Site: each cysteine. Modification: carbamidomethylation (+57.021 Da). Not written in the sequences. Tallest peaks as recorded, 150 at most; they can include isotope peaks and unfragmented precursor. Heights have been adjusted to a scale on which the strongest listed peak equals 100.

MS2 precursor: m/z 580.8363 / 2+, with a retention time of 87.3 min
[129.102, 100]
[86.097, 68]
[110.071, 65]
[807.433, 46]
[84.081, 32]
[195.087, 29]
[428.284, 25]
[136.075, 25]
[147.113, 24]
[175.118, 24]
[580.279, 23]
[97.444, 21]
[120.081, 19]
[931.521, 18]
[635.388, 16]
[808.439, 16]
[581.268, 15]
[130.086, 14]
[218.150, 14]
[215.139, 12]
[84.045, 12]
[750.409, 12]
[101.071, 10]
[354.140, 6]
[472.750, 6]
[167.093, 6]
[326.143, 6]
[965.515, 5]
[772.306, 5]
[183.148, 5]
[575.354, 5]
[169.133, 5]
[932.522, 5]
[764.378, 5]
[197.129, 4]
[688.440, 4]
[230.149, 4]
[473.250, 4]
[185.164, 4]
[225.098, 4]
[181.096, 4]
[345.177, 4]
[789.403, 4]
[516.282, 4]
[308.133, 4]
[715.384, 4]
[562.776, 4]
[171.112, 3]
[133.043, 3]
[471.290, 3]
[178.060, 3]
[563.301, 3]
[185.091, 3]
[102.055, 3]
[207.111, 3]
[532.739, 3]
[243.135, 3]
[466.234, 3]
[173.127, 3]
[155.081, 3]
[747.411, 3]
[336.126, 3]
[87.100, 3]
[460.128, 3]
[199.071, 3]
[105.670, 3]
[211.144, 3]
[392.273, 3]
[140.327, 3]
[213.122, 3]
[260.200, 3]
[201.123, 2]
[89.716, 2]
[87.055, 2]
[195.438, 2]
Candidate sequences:
#1 TKDQLFPLAK - 99%
PTMs: none; Molecular formula: C54H89N13O15; Monoisotopic mass: 1159.6601 Da; Error: -1.8 ppm; Intensity explained: 45%; Bonds covered: 7 of 9; Order taken from the database: T1-K2, P7-L8
Explained peaks:
84.045: imm(Q-NH3)
84.081: imm(K-NH3)
86.097: imm(L/I)
87.100: imm(L/I) 13C
101.071: imm(Q)
120.081: imm(F)
129.102: y1-H2O
130.086: y1-NH3
147.113: y1
201.123: y2-NH3
213.122: b2-NH3
218.150: y2
230.149: b2
345.177: b3
428.284: y4
575.354: y5
688.440: y6
715.384: b6-H2O
931.521: y8
932.522: y8 13C

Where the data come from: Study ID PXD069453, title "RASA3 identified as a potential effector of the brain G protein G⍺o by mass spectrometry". Source species: Mus musculus. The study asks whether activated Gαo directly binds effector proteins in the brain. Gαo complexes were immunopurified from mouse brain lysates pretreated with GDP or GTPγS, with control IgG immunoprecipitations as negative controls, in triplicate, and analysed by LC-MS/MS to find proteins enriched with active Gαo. Sample conditions: material: whole brain lysate immunoprecipitate; treatment: anti-Gαo IP, GDP; dose: 100 µM nucleotide; extract: gel plug in-gel tryptic digest. For digestion, trypsin was used. Run on Q Exactive Plus, fragmented with HCD.